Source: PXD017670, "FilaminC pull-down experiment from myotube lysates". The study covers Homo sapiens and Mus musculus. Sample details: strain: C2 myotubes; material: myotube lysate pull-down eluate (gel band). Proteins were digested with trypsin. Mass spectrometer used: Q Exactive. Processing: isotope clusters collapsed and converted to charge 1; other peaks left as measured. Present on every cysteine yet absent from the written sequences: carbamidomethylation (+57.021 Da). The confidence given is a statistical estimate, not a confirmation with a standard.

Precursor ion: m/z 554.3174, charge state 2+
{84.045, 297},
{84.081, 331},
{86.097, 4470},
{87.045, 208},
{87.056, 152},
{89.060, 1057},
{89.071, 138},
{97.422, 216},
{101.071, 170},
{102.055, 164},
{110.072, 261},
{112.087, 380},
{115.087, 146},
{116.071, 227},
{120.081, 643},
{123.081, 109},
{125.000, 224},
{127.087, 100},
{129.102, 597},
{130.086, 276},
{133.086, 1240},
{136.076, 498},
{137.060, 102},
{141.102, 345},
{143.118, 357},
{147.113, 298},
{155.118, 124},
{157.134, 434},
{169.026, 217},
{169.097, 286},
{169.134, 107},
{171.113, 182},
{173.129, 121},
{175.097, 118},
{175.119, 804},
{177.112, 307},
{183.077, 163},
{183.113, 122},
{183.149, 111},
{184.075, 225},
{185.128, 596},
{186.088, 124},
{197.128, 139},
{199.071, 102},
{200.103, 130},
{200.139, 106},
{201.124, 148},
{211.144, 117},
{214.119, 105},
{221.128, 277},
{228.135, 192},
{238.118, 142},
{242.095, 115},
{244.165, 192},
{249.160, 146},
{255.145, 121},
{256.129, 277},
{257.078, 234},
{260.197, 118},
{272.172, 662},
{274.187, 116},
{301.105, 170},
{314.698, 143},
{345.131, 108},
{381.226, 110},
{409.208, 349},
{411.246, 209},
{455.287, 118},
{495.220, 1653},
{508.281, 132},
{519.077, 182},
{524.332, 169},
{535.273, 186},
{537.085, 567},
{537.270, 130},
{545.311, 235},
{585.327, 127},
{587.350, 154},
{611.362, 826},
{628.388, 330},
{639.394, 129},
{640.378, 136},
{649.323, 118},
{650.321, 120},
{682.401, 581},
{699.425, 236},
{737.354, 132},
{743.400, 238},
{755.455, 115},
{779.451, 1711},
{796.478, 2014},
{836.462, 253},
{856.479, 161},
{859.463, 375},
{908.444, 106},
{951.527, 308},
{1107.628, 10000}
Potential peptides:
- (pyro)-QSLPASIRPR | 99%
Monoisotopic mass: 1106.6196 Da | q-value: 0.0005 | Taxon: Mus musculus | Neutral mass: 1106.620 Da | Order taken from the database: Q1-S2, S6-R8
Peak labels: [(1107.628, "precursor"), (86.097, "imm L/I"), (796.478, "y7"), (779.451, "y7-NH3"), (611.362, "y5-NH3"), (175.119, "y1"), (272.172, "y2"), (682.401, "y6-NH3"), (112.087, "imm R-NH3"), (409.208, "b4"), (628.388, "y5"), (84.045, "a1"), (256.129, "int PAS"), (836.462, "b8"), (699.425, "y6"), (545.311, "precursor-H2O 2+"), (411.246, "y3-NH3"), (101.071, "imm Q"), (524.332, "y4-NH3"), (314.698, "y5 2+"), (238.118, "int PAS-H2O"), (255.145, "y2-NH3"), (455.287, "y8 2+"), (199.071, "b2")]